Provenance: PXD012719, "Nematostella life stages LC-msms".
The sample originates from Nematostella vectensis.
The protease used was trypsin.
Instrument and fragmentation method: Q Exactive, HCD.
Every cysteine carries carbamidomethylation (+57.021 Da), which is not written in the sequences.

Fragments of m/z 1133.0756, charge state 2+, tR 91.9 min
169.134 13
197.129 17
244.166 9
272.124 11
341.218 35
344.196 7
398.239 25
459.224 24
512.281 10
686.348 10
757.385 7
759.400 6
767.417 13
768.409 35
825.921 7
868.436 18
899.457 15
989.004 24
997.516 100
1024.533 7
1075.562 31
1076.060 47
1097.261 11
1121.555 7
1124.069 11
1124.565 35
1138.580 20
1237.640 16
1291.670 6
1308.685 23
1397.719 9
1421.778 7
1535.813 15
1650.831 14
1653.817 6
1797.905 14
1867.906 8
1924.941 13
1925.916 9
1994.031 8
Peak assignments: 997.516 (y18(2+)); 1076.060 (y20(2+) M+1); 768.409 (y14(2+)); 1124.565 (p-NH3(2+)); 341.218 (y3); 1075.562 (y20(2+)); 398.239 (y4); 989.004 (y18-NH3(2+)); 459.224 (int PVFD); 1308.685 (y12); 1138.580 (y10); 868.436 (y8); 197.129 (int VP); 1237.640 (y11); 1535.813 (y14); 899.457 (y16(2+)); 1797.905 (y16); 1650.831 (y15); 169.134 (int VP-CO); 1924.941 (b18); 1124.069 (p-H2O(2+)); 272.124 (b3); 512.281 (y5); 686.348 (int PVFDNL); 1397.719 (b13); 244.166 (y2); 1994.031 (y18); 1867.906 (b17); 344.196 (int PVF); 825.921 (y15(2+)); 1121.555 (y10-NH3); 1421.778 (y13); 1024.533 (y9); 1291.670 (y12-NH3)
Best candidate: N[Deamidated]GVPVFDNLAVNRPCVNGPPK (0.99)
Mods: deamidation on N1
Error: -0.2 ppm
Cleavages seen: 15 of 20
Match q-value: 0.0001
From protein: 3-keto-disaccharide hydrolase domain-containing protein (NEMVEDRAFT_v1g246689, A7SQ30)
Position in protein: 486-506
Species: Nematostella vectensis
Observed mass: 2264.137 Da
Order not shown by the fragments: G2-V3, P4-V5, P14-V16, P20-K21